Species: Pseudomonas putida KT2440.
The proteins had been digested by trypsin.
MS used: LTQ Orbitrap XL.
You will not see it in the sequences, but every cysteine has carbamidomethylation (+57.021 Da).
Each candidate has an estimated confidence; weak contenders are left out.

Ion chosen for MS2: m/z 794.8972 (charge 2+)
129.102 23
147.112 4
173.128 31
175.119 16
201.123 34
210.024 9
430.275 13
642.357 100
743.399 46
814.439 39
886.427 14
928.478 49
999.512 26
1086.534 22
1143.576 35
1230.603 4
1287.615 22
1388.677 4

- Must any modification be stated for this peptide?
  None.

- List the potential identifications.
  SLTGSGSANATPDAALR, 0.99

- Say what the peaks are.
  175.119,y1
430.275,y4
642.357,y6
743.399,y7
814.439,y8
928.478,y9
999.512,y10
1086.534,y11
1143.576,y12
1230.603,y13
1287.615,y14
1388.677,y15
201.123,b2
173.128,a2

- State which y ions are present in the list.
  y1, y4, y6, y7, y8, y9, y10, y11, y12, y13, y14 and y15.

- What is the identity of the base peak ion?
  The peak at m/z 642.357 comes from y6, that is, the last 6 residues (PDAALR), charge 1+.